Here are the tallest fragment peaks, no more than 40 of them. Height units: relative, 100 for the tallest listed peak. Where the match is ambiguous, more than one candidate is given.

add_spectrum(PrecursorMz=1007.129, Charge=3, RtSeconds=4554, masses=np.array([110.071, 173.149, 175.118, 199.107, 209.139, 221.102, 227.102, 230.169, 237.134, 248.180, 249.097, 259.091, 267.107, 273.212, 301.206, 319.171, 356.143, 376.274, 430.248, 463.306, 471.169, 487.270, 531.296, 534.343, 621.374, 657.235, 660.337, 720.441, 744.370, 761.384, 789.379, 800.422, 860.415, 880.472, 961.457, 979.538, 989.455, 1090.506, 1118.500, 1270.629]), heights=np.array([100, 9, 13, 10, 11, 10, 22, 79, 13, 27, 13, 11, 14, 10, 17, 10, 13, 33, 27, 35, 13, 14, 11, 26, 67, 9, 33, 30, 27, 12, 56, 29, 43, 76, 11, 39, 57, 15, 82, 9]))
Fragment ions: 376.274: y1 +K[TMT6plex]; 463.306: y2 +S; 534.343: y3 +A; 621.374: y4 +S; 720.441: y5 +V; 880.472: y6 +C[Carbamidomethyl]; 979.538: y7 +V; 301.206: b1 +[TMT6plex]-A; 430.248: b2 +E; 531.296: b3 +T; 660.337: b4 +E; 789.379: b5 +E; 860.415: b6 +A; 989.455: b7 +E; 1118.500: b8 +E; 273.212: a1; 761.384: a5; 961.457: a7; 1090.506: a8; 199.107: internal EP-CO; 209.139: internal HV-CO; 227.102: internal EP; 237.134: internal HV; 249.097: internal EH-H2O; 259.091: internal EE; 267.107: internal EH; 356.143: internal EEP; 471.169: internal PEED; 657.235: internal PEEDGE; 110.071: Imm-H; 230.169: tag ion
Proposed sequence: [TMT6plex]-AETEEAEEPEEDGEEHVC[Carbamidomethyl]VSASK[TMT6plex]
Estimated confidence: 0.99
Modifications: a TMT 6/10/11-plex tag on the N-terminus, carbamidomethylation on C18 and a TMT 6/10/11-plex tag on K23
Monoisotopic mass: 3018.3654 Da
Organism: Homo sapiens
Neutral mass: 3018.365 Da

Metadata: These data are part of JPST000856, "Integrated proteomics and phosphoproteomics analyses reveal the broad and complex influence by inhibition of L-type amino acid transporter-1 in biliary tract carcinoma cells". The material is from Homo sapiens. Recorded for this sample: strain: HuCCT1; material: biliary tract cancer cells; extract: whole proteome. Digestion was done with trypsin. The peptides were measured on Q Exactive.